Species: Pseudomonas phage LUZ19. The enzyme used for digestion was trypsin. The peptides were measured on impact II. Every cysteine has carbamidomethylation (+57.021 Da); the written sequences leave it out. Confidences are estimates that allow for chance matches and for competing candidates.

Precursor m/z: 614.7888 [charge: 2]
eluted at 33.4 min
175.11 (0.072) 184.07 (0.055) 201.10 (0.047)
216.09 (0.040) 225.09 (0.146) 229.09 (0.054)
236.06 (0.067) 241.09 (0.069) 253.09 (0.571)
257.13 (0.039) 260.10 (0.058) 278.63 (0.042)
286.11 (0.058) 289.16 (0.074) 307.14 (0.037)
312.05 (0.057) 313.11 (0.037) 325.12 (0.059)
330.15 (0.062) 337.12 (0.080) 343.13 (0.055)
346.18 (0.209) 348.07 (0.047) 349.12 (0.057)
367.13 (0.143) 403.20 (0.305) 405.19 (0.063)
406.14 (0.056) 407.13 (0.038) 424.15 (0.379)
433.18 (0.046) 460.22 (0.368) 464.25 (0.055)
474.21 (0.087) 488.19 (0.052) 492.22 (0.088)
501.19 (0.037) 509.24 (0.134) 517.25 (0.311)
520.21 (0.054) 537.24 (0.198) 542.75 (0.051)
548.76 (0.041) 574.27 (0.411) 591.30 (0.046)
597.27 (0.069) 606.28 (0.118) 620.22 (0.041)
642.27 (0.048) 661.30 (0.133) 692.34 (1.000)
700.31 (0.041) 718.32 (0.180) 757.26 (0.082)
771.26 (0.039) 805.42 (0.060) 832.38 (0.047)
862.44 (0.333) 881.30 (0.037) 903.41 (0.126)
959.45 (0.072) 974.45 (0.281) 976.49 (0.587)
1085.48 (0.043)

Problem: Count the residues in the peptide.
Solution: 11 residues.

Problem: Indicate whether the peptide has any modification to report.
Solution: No.

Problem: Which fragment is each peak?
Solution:
464.25 y(4)
692.34 y(6)
805.42 y(7)
862.44 y(8)
976.49 y(9)
253.09 b(2)
367.13 b(3)
424.15 b(4)
537.24 b(5)
959.45 y(9)-NH3
548.76 y(10)-NH3^2
349.12 b(3)-H2O
406.14 b(4)-H2O
407.13 b(4)-NH3
520.21 b(5)-NH3
225.09 a(2)
509.24 a(5)
606.28 parent-NH3^2
330.15 int PMT

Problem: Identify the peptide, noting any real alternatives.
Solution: DHNGLPMTSTR
Estimated probability: 99%
Alternatives: -

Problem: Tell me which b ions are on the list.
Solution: b2, b3, b4 and b5.

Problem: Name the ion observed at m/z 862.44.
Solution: Ion y(8) is the peak at m/z 862.44: the last 8 residues (GLPMTSTR), charge 1+.

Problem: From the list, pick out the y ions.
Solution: y4, y6, y7, y8 and y9.

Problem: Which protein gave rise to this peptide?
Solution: Tail tubular protein B (gp34, A9J7C0), residues 720 to 730.